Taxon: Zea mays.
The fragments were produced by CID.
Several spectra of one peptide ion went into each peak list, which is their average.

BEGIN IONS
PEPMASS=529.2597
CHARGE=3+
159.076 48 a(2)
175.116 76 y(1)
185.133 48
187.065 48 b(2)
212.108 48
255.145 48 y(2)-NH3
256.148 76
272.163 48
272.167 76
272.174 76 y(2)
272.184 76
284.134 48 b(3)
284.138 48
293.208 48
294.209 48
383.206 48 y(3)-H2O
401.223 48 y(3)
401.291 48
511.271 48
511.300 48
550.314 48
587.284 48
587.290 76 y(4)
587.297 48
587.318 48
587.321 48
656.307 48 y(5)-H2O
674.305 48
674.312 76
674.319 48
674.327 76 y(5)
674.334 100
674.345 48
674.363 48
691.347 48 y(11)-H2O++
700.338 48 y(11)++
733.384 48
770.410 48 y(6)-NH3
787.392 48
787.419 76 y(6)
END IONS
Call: GEPWTEVLSWEPR
Reliability: almost certain
Other possibilities: -
Mods: none
Elemental formula: C73H104N18O22
Calculated mass: 1584.7573 Da
Bonds covered: 8 of 12